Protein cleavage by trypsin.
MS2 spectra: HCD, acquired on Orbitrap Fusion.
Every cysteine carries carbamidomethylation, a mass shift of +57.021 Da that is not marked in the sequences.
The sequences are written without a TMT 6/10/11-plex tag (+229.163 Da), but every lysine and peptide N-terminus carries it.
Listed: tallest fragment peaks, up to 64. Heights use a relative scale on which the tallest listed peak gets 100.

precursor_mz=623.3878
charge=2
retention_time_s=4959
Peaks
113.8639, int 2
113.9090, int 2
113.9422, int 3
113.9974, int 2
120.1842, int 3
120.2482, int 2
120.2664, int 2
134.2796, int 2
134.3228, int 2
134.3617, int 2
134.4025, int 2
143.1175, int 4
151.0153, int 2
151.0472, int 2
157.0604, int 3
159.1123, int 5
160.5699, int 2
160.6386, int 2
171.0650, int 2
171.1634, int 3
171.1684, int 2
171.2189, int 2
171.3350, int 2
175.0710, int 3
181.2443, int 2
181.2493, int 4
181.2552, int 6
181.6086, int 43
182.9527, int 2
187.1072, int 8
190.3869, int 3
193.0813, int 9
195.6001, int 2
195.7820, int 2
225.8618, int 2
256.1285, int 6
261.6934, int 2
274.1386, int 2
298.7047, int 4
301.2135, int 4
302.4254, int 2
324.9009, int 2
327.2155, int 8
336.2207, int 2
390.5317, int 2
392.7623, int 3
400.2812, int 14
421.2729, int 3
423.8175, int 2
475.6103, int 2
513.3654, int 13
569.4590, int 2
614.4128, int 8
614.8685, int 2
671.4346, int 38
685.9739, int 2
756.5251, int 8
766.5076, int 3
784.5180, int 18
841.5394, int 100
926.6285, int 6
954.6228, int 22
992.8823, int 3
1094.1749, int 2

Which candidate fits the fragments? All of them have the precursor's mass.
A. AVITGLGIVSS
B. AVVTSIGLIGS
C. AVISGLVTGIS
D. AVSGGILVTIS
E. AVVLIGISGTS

A, AVITGLGIVSS. The counts of b and y ions that match are 8 for A, 1 for B, 2 for C, 1 for D and 1 for E.

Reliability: 99%
Annotation: 841.5394 (b7), 671.4346 (b5), 954.6228 (b8), 784.5180 (b6), 400.2812 (b2), 513.3654 (b3), 193.0813 (y2), 614.4128 (b4), 187.1072 (int. VS), 756.5251 (a6), 926.6285 (a8), 159.1123 (int. VS-CO), 301.2135 (b1), 175.0710 (y2-H2O), 766.5076 (b6-H2O), 274.1386 (y3-H2O), 614.8685 (prec-NH3²⁺)